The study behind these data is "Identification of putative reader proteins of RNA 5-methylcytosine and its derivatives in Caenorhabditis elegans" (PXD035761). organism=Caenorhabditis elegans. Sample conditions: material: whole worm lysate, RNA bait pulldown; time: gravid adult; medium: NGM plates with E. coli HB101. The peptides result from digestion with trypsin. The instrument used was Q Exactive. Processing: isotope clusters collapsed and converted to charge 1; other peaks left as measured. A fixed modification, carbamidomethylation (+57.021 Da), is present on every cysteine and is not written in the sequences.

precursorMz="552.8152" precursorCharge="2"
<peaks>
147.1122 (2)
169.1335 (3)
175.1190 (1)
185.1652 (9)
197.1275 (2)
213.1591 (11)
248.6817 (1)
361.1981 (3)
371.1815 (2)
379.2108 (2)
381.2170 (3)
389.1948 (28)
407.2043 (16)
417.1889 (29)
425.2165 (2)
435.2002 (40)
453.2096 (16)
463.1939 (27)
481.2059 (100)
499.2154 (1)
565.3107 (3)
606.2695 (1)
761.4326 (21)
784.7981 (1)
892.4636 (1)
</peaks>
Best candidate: VLMPVYLNR
Certainty: 99%
Not ruled out: none
Modifications: none
Chemical formula: C51H85N13O12S
Mass error: -0.3 ppm
Bond coverage: 4 of 8
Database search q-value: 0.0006
Organism: Caenorhabditis elegans
Stretches of unproven order: V1-L2, P4-V5, Y6-N8
Fragment annotation: y1 at 175.1190; a2 at 185.1652; b2 at 213.1591; y6(2+) at 381.2170; y4 at 565.3107; y6 at 761.4326; y7 at 892.4636